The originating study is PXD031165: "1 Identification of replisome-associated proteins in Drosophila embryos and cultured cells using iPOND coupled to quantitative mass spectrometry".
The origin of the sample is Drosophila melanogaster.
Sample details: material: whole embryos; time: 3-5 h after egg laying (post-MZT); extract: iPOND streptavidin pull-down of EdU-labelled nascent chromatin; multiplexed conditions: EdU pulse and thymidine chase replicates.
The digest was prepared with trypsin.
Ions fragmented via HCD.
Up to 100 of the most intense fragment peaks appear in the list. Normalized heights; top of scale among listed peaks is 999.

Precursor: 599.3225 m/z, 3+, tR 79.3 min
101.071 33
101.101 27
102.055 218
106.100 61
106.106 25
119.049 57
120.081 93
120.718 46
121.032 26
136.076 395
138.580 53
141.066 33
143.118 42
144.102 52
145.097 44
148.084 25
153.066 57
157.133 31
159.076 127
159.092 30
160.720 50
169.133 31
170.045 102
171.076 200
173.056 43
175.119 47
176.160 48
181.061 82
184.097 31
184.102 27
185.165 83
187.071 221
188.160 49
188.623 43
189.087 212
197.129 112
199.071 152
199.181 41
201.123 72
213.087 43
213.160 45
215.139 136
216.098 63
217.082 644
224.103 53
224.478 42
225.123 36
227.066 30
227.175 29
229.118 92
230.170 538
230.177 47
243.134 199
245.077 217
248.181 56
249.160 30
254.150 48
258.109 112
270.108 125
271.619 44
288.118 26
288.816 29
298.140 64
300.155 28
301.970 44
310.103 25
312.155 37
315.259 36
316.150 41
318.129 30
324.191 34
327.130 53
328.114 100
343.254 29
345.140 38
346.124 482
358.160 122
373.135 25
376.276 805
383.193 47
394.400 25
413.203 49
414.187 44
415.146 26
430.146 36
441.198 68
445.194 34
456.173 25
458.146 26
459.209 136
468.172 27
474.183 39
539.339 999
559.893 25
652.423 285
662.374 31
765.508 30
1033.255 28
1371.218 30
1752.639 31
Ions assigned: 376.276 = y1 +K(+229.16) | 539.339 = y2 +Y | 652.423 = y3 +I | 765.508 = y4 +I | 217.082 = b2 +TD | 346.124 = b3 +E | 459.209 = b4 +L | 199.071 = b2-H2O | 328.114 = b3-H2O | 441.198 = b4-H2O | 189.087 = a2 | 318.129 = a3 | 141.066 = internal SA-H2O | 159.076 = internal SA | 185.165 = internal LV-CO | 187.071 = internal GE | 199.181 = internal II-CO | 201.123 = internal VE-CO | 213.160 = internal LV | 215.139 = internal EL-CO | 216.098 = internal SAG | 225.123 = internal EL-H2O | 227.066 = internal DE-H2O | 227.175 = internal II | 229.118 = internal VE | 243.134 = internal EL | 245.077 = internal DE | 258.109 = internal AGE | 270.108 = internal ESA-H2O | 288.118 = internal ESA | 298.140 = internal VES-H2O | 300.155 = internal GEI | 316.150 = internal VES | 345.140 = internal ESAG | 358.160 = internal DEL | 102.055 = Imm-E | 136.076 = Imm-Y | 230.170 = tag ion
Interpretation: TDELVESAGEIIYK(+229.16)
Certainty: 0.99
Other candidates: none in contention
Molecular formula: C77[13C]4H131N16[15N]O28
Mass error: +0.2 ppm
Intensity explained: 72%
Source protein: Proteasome subunit alpha type-3 (Prosalpha7, Q9V5C6)
Protein positions: 186-199
Organism: Drosophila melanogaster
Residues the ladder does not order: T1-D2, V5-E10